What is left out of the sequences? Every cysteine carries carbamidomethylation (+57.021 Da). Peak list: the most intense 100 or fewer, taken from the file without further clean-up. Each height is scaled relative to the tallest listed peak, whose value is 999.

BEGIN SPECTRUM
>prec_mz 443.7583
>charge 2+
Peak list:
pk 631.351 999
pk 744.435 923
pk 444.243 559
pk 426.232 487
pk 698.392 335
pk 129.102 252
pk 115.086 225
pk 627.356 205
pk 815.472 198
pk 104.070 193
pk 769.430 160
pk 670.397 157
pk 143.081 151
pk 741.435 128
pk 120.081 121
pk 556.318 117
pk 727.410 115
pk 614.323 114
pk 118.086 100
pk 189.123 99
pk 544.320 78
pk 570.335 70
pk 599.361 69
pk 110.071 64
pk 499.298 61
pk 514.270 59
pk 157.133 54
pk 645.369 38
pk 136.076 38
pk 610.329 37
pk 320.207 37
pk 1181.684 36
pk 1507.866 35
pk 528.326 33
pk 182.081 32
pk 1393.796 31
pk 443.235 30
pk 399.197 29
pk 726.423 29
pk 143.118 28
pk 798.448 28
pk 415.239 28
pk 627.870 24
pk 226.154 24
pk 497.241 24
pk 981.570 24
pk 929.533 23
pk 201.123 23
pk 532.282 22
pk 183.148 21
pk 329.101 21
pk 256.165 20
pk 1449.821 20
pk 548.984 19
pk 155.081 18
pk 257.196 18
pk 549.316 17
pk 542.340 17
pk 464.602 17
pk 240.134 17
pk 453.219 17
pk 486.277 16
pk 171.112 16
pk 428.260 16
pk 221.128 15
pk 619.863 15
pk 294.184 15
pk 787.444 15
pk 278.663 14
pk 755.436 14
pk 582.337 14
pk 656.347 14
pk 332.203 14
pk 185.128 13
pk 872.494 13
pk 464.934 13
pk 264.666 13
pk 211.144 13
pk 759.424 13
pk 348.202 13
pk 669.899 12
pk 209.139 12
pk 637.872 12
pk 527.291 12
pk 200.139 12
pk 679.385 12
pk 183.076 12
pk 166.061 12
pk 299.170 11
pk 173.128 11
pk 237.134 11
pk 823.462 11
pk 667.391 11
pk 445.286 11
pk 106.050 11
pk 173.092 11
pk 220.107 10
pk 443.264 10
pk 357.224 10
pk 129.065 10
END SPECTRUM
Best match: AAISRAQAV
Estimated confidence: firm
Modifications: none
Molecular formula: C37H67N13O12
Cleavages seen: 8 of 8
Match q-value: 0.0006
Stretches of unproven order: none
Assigned peaks: 115.086 -> a2; 118.086 -> y1; 143.081 -> b2; 157.133 -> int. AI-CO; 171.112 -> y2-H2O; 173.128 -> int. IS-CO; 185.128 -> int. AI; 189.123 -> y2; 201.123 -> int. IS; 256.165 -> b3; 299.170 -> y3-H2O; 357.224 -> int. ISR; 428.260 -> int. AISR; 443.235 -> int. SRAQ; 499.298 -> b5; 527.291 -> y5-NH3; 542.340 -> a6; 544.320 -> y5; 570.335 -> b6; 614.323 -> y6-NH3; 631.351 -> y6; 670.397 -> a7; 698.392 -> b7; 726.423 -> y7-H2O; 727.410 -> y7-NH3; 741.435 -> a8; 744.435 -> y7; 769.430 -> b8; 798.448 -> y8-NH3; 815.472 -> y8

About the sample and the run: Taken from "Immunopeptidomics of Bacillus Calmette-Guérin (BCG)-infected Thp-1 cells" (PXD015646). Recorded for this sample: organism: Homo sapiens infected with Mycobacterium bovis BCG; strain: THP-1; material: macrophage-like cells (PMA-differentiated); treatment: infection with BCG-GFP; extract: HLA class I-bound peptides (W6/32 immunoprecipitation); fraction: pooled even HPLC fractions. No enzymatic digestion preceded the measurement of these peptides. The measurements were made on Orbitrap Fusion Lumos.